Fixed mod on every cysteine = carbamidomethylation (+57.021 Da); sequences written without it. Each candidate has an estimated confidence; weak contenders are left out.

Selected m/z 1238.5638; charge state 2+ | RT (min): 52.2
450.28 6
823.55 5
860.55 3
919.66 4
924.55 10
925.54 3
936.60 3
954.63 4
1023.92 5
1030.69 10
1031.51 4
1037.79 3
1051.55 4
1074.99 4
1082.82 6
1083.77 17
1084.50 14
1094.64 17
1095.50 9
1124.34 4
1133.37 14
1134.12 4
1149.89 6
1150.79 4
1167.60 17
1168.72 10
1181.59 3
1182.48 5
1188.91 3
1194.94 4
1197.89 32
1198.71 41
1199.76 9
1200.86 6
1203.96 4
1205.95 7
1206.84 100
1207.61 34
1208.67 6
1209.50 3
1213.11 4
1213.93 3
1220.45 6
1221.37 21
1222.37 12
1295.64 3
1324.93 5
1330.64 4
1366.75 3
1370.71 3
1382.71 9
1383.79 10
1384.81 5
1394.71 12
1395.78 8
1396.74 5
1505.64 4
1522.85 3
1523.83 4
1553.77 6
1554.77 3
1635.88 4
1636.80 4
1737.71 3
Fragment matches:
450.28 y(3) +M[Oxidation]QR
924.55 y(7)
1094.64 y(9) +GI
1394.71 y(11) +YH
1522.85 y(12) +Q
1083.77 y(17)²⁺
1133.37 y(18)²⁺ +V
1181.59 y(19)²⁺ +P
954.63 b(8)
1382.71 b(11) +QYH
936.60 b(8)-H2O
925.54 y(7) M+1
1095.50 y(9) M+1
1395.78 y(11) M+1
1523.83 y(12) M+1
Suggested sequence: NPVWNETLQYHGITEEDM[Oxidation]QR
Chance of being right: 99%
Lower-ranked matches: none found
Modified residues: oxidation on M18
Molecular formula: C106H158N30O37S
Theoretical neutral mass: 2475.1125 Da
Error: +0.2 ppm
Intensity explained: 20%
Bond coverage: 8 of 19
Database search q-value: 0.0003
Species: Mus musculus
Observed mass: 2475.113 Da

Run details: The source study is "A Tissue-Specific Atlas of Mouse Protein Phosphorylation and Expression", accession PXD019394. Sample: Mus musculus. Sample details: run type: fraction series; material: brain; extract: whole proteome, in-gel tryptic digest; fraction: 6. The sample was digested using trypsin. Mass spectrometer LTQ Orbitrap, fragmentation CID. Fragment tolerance: 0.5 m/z.